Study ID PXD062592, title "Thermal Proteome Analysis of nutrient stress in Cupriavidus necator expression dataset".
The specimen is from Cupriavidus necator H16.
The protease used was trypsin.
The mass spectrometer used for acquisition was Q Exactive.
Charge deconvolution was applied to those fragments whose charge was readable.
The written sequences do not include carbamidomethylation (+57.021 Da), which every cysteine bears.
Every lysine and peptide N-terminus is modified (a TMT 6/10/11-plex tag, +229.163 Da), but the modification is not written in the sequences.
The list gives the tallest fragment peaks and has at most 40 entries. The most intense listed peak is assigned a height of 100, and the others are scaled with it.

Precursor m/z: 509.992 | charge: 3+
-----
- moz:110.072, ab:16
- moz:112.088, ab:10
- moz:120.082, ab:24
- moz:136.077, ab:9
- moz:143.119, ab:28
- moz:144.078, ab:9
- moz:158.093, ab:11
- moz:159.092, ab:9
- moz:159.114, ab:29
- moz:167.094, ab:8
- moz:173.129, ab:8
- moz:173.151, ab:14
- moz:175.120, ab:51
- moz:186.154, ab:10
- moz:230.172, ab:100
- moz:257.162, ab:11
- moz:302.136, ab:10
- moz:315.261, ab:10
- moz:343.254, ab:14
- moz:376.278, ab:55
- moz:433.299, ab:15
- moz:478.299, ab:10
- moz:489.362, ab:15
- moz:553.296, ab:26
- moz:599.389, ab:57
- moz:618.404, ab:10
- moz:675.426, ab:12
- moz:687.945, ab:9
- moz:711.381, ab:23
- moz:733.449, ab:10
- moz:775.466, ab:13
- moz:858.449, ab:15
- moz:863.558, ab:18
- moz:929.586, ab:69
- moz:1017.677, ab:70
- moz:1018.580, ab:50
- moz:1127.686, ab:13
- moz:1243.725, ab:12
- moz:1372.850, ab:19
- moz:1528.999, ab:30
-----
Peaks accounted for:
112.088 Imm-R-NH3
158.093 y1-NH3
175.120 y1
230.172 whole tag
599.389 y5
929.586 b4
1127.686 b6
Leading candidate: QKVDPTLLR
Assignment confidence: probable
Formula: C63[13C]8H124N16[15N]2O18 | Monoisotopic mass: 1526.9550 Da | Share of listed intensity explained: 33% | Protein: Small-conductance mechanosensitive channel (mscS3, Q0K1V1) | Species: Cupriavidus necator | Order taken from the database: Q1-D4, P5-T6